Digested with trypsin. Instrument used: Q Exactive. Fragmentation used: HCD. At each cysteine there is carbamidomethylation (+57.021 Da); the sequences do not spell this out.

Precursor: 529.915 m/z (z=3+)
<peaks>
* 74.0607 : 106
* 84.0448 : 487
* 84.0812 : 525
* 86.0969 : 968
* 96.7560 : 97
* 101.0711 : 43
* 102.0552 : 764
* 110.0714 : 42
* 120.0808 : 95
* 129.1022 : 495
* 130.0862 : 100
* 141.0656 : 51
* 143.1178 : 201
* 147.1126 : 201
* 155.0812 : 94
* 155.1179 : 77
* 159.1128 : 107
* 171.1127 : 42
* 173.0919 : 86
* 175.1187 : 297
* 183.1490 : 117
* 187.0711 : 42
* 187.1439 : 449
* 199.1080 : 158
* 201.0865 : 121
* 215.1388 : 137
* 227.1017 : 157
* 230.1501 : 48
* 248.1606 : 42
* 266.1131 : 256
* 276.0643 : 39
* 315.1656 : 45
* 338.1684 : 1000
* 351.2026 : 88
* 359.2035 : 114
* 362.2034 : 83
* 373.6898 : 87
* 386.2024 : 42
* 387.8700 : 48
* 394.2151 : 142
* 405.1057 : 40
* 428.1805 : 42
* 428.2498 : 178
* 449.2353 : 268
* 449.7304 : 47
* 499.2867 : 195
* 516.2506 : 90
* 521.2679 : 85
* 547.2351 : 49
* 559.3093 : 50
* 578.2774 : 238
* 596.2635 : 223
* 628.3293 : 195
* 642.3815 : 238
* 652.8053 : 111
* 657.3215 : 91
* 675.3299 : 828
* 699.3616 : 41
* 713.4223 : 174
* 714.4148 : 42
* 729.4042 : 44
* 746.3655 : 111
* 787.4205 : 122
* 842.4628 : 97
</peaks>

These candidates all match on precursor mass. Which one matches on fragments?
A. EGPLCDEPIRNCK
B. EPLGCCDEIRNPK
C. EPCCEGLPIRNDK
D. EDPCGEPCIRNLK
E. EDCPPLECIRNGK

A, peptide EGPLCDEPIRNCK.

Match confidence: 99%
Peak labels: 74.0607 = y1²⁺, 84.0448 = imm E-H2O, 84.0812 = imm K-NH3, 86.0969 = imm L/I, 102.0552 = a1, 129.1022 = y1-H2O, 130.0862 = y1-NH3, 147.1126 = y1, 187.0711 = b2, 266.1131 = b3-H2O, 394.2151 = y6²⁺, 405.1057 = internal CDE, 449.7304 = y7-H2O²⁺, 516.2506 = y8²⁺, 596.2635 = y9²⁺, 652.8053 = y10²⁺, 787.4205 = y6
Looks chimeric with: TIKADLAEAPESNTK (3+), giving 215.1388 = b2, 248.1606 = y2, 362.2034 = y3, 449.2353 = y4, 578.2774 = y5, 642.3815 = b6, 675.3299 = y6, 713.4223 = b7, 746.3655 = y7, 842.4628 = b8